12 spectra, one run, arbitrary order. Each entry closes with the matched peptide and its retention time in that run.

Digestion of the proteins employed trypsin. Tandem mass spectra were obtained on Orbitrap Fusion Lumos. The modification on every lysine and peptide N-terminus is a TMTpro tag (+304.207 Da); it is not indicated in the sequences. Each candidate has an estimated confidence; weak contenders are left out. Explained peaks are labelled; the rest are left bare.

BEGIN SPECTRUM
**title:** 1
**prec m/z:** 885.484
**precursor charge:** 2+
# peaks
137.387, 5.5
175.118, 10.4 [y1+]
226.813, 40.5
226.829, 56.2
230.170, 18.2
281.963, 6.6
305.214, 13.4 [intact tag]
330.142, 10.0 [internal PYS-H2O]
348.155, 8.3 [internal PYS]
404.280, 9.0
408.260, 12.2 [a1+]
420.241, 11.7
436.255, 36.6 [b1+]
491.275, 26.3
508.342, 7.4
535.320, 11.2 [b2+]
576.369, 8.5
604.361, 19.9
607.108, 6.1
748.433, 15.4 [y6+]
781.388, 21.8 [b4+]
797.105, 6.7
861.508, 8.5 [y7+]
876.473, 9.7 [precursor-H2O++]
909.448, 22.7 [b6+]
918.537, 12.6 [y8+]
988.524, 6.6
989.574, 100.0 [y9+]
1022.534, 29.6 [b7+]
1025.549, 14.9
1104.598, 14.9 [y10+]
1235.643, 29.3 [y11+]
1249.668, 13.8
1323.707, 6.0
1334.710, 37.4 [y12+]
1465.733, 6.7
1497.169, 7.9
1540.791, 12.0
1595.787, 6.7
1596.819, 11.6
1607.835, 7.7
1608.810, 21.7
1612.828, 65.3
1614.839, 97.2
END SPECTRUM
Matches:
  MVMDAGLPYSILR, secure, 99%
tR = 86.9 min

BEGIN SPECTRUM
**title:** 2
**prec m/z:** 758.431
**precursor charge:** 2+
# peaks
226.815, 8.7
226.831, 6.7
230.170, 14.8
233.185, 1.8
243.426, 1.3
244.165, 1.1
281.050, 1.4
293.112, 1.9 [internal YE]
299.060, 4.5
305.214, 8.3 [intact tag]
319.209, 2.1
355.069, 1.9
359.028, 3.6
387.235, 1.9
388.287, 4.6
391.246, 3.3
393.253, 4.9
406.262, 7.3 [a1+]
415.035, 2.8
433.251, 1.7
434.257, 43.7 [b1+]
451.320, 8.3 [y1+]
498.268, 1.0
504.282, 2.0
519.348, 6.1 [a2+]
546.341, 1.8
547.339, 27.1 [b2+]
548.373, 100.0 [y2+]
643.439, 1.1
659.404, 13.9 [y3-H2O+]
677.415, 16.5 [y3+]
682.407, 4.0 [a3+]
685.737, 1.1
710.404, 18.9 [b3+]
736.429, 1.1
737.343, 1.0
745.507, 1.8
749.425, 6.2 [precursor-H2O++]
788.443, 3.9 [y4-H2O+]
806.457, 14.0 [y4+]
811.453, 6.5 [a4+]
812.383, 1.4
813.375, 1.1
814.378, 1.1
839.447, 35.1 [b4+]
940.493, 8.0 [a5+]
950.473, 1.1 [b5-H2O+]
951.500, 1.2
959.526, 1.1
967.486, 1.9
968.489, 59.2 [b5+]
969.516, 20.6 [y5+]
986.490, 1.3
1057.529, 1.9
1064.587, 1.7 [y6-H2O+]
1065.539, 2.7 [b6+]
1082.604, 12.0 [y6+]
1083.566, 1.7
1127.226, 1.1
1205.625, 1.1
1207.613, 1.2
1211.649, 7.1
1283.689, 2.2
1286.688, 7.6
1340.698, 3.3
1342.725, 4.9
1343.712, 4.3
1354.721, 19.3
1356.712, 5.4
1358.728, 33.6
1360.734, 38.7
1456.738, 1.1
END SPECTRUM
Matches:
  EIYEEPK, secure, 99%
tR = 51.7 min

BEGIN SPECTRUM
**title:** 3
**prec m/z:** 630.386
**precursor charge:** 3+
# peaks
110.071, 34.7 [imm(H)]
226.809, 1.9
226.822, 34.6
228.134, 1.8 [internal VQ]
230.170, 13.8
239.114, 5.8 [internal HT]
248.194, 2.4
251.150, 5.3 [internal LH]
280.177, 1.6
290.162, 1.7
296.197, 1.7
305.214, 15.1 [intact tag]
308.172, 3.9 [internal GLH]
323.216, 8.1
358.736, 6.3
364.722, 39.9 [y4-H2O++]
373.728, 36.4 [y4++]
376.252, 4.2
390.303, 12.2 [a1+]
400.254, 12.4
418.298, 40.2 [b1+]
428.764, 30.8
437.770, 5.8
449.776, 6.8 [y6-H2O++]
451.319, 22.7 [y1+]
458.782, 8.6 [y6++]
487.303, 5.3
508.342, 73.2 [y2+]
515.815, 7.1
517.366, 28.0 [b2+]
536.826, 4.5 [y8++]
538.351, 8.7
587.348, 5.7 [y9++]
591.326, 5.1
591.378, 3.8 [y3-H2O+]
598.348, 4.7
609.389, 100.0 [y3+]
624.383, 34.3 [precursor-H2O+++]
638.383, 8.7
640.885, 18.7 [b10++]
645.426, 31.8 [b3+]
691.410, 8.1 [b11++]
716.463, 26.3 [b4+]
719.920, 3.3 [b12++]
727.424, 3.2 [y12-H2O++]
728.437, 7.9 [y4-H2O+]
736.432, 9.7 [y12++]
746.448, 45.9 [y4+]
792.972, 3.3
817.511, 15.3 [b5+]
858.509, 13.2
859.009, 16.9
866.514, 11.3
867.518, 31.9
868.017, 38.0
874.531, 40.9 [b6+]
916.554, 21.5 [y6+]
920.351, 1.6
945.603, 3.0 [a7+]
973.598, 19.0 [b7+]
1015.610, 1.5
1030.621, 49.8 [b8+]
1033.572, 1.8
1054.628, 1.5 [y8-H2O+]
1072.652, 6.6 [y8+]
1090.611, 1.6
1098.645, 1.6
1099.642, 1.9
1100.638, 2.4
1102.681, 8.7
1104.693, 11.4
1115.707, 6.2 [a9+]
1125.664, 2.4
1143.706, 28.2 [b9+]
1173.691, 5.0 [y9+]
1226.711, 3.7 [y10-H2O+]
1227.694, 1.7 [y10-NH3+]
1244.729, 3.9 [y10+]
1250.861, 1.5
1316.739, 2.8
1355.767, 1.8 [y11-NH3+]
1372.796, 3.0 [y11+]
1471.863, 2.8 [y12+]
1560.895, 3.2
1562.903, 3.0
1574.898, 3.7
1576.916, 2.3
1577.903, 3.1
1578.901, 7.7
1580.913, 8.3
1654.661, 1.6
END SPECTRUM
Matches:
  IVQATGVGLHTGK, secure, 99%
tR = 58.3 min

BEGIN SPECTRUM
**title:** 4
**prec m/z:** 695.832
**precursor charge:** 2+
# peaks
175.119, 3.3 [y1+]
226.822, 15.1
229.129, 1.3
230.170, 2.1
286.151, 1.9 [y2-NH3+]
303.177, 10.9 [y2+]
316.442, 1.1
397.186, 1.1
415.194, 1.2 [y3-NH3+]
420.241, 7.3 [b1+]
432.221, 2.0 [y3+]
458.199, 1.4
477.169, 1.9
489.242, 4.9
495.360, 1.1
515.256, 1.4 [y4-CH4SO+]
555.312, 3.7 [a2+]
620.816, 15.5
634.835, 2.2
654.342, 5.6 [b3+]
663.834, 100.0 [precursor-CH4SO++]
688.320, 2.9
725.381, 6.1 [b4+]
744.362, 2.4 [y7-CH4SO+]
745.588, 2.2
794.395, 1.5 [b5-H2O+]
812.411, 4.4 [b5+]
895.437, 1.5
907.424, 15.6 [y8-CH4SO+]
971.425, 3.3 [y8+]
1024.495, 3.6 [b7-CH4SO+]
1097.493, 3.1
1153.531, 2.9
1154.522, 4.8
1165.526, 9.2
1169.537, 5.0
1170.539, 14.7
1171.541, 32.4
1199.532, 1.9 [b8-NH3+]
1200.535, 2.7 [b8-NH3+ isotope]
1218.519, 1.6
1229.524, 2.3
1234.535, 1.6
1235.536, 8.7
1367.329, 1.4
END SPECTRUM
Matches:
  DYAASM[Oxidation]EQR, secure, 99%
tR = 29.6 min

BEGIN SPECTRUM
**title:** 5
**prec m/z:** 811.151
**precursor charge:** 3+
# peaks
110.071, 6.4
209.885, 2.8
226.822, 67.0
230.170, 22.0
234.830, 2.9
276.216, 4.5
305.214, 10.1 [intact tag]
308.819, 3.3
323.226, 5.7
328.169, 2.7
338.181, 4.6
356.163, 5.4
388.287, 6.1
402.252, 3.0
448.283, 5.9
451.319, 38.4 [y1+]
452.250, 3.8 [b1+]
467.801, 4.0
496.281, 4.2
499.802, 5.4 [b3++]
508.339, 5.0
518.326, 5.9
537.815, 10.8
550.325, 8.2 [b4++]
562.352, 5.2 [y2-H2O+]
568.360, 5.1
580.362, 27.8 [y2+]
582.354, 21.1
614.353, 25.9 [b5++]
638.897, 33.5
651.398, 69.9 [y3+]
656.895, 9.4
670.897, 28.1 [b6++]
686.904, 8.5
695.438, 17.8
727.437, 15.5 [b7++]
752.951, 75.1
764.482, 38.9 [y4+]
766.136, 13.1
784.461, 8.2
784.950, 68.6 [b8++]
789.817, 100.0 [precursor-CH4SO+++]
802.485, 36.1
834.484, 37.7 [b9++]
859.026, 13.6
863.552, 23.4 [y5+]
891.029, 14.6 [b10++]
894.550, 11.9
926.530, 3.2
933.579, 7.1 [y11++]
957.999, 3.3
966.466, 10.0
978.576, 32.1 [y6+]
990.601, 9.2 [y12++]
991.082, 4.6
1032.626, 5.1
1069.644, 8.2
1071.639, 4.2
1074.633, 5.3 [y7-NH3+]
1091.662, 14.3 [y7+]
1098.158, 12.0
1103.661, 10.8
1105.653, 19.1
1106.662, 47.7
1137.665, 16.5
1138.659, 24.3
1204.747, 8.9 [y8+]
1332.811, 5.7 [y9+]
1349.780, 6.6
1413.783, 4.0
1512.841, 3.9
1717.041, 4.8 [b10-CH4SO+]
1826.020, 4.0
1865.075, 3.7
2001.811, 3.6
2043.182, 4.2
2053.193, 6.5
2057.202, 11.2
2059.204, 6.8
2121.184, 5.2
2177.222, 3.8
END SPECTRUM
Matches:
  M[Oxidation]NKTQLIDVIAEK, secure, 99%
tR = 75.1 min

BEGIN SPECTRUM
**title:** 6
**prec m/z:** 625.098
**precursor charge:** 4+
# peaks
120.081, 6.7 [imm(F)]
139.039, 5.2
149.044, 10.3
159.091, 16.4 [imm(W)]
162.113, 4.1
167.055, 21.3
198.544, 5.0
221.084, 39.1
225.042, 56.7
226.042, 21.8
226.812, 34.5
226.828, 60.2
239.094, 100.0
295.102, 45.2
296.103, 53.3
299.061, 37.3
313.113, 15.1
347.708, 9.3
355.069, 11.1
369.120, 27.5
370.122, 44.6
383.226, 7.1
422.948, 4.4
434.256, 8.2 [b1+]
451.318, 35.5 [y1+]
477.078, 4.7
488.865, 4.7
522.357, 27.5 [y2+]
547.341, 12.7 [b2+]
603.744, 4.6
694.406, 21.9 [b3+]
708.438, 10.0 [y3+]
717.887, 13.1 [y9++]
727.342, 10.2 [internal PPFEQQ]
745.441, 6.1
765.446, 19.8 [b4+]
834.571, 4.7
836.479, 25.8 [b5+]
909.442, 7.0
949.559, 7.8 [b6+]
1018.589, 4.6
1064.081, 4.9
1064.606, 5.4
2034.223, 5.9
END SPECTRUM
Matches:
  ELFAALNPPFEQQWAK, secure, 99%
tR = 89.7 min

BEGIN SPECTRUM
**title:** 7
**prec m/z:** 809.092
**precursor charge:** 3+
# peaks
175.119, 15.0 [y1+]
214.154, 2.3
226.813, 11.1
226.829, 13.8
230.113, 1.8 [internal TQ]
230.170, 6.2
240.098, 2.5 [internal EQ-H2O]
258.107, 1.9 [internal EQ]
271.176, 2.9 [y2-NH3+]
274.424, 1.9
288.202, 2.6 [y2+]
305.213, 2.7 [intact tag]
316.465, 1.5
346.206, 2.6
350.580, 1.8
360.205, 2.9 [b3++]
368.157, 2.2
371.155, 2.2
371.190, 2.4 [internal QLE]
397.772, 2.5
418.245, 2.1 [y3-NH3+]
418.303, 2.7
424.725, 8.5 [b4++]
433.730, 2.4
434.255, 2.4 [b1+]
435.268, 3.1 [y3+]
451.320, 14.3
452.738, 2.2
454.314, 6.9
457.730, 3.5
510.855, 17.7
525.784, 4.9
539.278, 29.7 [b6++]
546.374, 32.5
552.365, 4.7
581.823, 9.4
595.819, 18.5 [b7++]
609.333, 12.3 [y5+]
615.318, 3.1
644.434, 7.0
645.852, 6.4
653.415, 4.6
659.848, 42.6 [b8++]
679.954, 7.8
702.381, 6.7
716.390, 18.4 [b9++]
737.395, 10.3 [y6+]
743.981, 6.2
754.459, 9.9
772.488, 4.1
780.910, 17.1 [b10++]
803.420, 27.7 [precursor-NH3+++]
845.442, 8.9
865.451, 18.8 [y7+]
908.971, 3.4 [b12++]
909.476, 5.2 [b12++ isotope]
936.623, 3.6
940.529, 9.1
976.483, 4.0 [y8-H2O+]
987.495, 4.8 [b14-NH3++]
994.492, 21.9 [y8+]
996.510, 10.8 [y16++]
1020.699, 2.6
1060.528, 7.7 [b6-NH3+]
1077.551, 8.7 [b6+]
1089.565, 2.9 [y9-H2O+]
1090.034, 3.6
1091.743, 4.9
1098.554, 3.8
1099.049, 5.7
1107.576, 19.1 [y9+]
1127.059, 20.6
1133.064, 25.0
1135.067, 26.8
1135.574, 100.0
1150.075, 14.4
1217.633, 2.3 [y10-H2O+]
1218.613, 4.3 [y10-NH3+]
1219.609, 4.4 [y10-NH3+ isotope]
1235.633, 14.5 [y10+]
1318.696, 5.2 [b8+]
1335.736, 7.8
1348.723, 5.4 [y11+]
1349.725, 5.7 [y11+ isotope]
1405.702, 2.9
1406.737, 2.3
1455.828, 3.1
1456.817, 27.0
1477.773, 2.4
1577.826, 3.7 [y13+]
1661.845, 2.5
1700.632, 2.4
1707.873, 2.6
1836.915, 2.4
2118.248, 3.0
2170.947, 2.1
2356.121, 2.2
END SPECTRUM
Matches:
  EREETQIQLEQQSSFLR, secure, 99%
Further peaks fit a co-eluting peptide: GKILAPVAQGETTTK (3+), giving y1+ 451.320, y2+ 552.365, y3+ 653.415, y4+ 754.459, y6+ 940.529, b4+ 1020.699, b5+ 1091.743, y10+ 1335.736
tR = 59.6 min

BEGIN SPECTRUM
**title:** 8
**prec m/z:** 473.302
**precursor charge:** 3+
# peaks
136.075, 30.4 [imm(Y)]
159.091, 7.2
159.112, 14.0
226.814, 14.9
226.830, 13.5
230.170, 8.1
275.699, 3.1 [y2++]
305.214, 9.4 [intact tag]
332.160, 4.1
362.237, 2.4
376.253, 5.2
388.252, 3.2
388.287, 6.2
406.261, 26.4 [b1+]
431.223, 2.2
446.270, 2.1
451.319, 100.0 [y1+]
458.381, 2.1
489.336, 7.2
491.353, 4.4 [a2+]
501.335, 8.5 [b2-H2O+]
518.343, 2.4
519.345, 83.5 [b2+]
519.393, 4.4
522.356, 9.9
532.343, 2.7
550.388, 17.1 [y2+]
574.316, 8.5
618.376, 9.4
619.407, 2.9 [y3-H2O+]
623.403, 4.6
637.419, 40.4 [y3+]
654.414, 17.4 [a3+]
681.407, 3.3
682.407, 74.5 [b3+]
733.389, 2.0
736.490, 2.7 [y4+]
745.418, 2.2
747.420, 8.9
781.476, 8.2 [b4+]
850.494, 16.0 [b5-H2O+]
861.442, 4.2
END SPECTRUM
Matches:
  TLYVSVK, secure, 99%
tR = 64.9 min

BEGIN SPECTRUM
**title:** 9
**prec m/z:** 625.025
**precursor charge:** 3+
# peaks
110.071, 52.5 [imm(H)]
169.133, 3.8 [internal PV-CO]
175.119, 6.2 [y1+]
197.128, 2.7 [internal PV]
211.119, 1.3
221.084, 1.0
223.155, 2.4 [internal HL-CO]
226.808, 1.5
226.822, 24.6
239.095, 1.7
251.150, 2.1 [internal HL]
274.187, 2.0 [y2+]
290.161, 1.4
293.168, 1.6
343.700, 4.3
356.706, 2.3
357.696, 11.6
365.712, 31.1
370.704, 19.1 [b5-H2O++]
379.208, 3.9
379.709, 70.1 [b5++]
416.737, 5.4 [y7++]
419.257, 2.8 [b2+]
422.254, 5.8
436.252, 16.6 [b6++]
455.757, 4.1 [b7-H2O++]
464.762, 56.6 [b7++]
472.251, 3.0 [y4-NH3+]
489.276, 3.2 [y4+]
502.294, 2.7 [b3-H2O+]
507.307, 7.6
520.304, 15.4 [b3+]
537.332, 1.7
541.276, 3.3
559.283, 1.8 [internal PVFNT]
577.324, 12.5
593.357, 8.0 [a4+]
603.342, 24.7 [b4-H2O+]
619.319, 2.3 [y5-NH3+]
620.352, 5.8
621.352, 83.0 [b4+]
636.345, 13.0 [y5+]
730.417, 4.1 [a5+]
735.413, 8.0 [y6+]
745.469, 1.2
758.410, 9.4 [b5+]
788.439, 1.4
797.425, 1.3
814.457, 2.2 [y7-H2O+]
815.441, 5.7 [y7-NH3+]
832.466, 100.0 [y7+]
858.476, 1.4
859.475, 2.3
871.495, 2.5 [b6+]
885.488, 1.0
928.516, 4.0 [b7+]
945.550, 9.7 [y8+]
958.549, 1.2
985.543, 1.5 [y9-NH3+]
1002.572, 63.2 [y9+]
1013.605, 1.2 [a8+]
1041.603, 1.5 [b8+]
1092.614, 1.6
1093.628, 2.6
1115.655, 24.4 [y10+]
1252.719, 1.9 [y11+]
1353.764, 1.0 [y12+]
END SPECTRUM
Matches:
  GGTTHLGLPVFNTVR, secure, 99%
tR = 71.3 min

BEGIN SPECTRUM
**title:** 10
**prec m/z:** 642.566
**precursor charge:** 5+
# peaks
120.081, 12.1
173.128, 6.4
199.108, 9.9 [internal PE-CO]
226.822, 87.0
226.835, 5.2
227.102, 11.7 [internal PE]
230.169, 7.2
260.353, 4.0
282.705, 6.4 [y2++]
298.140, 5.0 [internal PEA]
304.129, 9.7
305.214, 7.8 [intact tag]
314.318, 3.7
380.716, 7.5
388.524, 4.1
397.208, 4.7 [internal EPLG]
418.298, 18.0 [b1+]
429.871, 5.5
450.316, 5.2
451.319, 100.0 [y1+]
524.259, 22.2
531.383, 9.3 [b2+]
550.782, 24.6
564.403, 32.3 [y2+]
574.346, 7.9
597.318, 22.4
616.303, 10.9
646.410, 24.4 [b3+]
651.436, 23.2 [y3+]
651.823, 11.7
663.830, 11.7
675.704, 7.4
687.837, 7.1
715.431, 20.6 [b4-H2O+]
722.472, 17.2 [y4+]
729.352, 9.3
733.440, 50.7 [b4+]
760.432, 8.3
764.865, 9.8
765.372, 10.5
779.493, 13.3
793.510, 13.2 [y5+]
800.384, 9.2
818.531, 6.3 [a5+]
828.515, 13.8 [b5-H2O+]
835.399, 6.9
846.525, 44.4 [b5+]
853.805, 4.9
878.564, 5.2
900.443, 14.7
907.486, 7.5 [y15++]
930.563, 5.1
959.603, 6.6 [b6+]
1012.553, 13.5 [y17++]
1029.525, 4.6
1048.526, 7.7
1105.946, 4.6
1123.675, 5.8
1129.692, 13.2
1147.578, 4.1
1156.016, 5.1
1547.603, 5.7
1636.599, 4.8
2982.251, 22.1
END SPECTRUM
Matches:
  LIDSIIPEPLGGAHRNPEAMAASLK, secure, 99%
tR = 84.3 min

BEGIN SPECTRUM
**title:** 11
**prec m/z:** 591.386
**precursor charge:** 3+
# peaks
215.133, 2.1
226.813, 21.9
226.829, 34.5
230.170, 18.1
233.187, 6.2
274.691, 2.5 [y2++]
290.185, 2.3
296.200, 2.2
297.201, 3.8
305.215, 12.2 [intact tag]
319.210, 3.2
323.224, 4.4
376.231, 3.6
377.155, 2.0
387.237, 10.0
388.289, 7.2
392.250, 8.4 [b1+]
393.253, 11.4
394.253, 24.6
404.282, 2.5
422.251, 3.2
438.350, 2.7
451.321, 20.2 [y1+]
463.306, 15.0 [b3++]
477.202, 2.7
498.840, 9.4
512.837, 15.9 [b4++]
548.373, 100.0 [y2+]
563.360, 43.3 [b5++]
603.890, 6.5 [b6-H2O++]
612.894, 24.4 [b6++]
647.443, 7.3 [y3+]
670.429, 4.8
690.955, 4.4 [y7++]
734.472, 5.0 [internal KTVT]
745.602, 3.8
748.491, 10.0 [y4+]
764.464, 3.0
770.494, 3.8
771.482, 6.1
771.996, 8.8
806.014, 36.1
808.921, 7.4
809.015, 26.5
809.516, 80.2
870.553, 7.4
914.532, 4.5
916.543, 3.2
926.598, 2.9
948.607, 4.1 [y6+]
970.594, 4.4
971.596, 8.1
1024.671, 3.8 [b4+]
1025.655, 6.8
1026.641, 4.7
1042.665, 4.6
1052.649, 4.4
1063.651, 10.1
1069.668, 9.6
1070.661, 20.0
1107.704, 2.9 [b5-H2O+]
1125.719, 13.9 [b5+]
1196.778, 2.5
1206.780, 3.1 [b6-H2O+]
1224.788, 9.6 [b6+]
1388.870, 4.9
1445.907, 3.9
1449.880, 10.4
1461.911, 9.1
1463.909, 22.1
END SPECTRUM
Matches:
  SKTVTVPK, secure, 99%
tR = 49.9 min

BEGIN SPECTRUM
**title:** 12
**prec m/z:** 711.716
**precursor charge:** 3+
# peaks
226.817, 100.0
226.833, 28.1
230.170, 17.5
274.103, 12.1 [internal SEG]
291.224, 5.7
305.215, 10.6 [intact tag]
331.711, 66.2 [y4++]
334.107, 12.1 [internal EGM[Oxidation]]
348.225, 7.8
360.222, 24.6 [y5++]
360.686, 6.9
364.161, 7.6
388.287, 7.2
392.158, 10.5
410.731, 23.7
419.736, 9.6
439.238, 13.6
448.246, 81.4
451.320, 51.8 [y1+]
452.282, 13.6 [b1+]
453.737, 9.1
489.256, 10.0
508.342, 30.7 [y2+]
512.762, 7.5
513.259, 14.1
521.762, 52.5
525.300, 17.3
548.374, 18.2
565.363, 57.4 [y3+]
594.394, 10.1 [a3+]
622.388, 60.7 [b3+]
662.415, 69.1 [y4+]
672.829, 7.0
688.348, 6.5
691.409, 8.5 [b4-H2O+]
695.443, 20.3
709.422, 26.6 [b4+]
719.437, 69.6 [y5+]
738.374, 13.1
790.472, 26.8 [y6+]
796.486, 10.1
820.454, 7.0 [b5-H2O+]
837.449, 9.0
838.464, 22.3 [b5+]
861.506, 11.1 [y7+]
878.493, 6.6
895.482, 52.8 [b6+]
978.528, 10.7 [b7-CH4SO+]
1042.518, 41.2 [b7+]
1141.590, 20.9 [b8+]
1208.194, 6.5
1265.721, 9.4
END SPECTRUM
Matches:
  FGISEGM[Oxidation]VMAAGPGGK, secure, 99%
tR = 70.2 min